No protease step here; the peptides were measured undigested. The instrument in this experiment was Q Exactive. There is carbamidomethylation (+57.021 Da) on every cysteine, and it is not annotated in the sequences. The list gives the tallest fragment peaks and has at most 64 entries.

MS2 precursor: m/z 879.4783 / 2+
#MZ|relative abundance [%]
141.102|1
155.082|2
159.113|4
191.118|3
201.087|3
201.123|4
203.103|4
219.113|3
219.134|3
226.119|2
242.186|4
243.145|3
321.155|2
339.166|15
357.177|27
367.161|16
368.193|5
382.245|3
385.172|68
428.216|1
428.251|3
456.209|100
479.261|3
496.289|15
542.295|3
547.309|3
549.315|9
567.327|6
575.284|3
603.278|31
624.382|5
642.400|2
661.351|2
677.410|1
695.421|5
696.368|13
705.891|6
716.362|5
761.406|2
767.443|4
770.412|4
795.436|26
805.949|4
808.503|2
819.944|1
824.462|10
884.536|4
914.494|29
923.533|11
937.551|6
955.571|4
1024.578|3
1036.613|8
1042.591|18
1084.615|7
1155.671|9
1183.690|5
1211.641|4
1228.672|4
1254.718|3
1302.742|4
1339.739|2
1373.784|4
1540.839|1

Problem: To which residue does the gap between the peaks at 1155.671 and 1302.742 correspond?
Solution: The match is phenylalanine (F): gap 147.071, residue mass 147.068.

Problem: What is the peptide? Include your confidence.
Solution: [-17.0265]-QSSVAFIKPGVNKAEVT, 99%

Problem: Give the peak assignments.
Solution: y2 at 219.134; y5 at 547.309; y6 at 661.351; y9 at 914.494; y10 at 1042.591; y11 at 1155.671; y12 at 1302.742; y13 at 1373.784; b4 at 385.172; b5 at 456.209; b6 at 603.278; b7 at 716.362; b12 at 1211.641; b13 at 1339.739; b14++ at 705.891; b15++ at 770.412; b16++ at 819.944; y2-H2O at 201.123; y10-H2O at 1024.578; b4-H2O at 367.161; b15-H2O++ at 761.406; a4 at 357.177; a5 at 428.216; a6 at 575.284; PG internal at 155.082; AF-CO internal at 191.118; AE internal at 201.087; AF internal at 219.113; IK internal at 242.186; NK internal at 243.145; PGVN internal at 368.193; KPGV internal at 382.245; KAEV internal at 428.251; PGVNK internal at 496.289; PGVNKA internal at 567.327